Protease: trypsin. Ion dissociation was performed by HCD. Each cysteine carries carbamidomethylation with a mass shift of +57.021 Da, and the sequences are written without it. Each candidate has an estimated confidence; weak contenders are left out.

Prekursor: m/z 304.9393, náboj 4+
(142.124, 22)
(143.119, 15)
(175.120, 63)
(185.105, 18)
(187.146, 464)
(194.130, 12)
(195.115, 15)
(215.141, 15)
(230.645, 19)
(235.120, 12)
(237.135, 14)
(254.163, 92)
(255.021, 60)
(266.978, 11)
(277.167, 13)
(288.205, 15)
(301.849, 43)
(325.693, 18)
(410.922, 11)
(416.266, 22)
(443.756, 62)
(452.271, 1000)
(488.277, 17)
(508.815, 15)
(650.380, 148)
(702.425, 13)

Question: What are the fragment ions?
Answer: 175.120 (y1 +R) | 288.205 (y2 +I) | 416.266 (y3 +Q) | 277.167 (y4(2+) +H) | 650.380 (y5 +P) | 325.693 (y5(2+)) | 452.271 (y7(2+) +PR) | 301.849 (y7(3+)) | 508.815 (y8(2+) +I) | 443.756 (y7-NH3(2+)) | 187.146 (int. TI-CO) | 215.141 (int. TI) | 235.120 (int. PH) | 254.163 (int. PR) | 488.277 (int. PRPH)

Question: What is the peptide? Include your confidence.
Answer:
  VTIPRPHQIR: very high, 99%

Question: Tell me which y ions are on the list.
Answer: y1, y2, y3, y4, y5, y7 and y8.